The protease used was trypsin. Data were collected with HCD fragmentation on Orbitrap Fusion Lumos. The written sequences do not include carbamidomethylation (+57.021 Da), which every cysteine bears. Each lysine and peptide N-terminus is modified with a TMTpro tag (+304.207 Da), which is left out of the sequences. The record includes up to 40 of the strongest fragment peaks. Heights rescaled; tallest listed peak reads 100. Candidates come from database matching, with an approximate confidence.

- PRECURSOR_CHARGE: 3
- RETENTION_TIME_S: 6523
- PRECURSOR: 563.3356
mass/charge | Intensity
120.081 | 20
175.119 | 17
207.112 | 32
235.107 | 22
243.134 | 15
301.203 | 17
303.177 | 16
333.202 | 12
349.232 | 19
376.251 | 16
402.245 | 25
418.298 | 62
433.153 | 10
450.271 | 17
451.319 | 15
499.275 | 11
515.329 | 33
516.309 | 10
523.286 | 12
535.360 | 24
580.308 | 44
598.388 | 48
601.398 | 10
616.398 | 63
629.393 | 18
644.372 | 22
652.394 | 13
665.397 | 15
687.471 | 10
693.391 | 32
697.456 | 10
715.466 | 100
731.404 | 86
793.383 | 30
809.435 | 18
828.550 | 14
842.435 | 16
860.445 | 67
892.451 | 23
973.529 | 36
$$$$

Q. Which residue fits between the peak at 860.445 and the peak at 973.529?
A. A residue mass of 113.084, that of leucine or isoleucine (L/I), matches the observed gap of 113.084.

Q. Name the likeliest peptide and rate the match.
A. LPTVLESELVQR (firm, 99%)

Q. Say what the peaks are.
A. y1 (175.119), y2 (303.177), y3 (402.245), y4 (515.329), y5 (644.372), y6 (731.404), y7 (860.445), y8 (973.529), b1 (418.298), b3 (616.398), b4 (715.466), b5 (828.550), y7-18 (842.435), b3-18 (598.388), b4-18 (697.456), a4 (687.471), int. LE (243.134)

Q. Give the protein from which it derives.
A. Rho guanine nucleotide exchange factor 18 (ARHGEF18, Q6ZSZ5), residues 980 to 991.

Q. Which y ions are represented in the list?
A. y1, y2, y3, y4, y5, y6, y7 and y8.

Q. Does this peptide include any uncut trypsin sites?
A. None.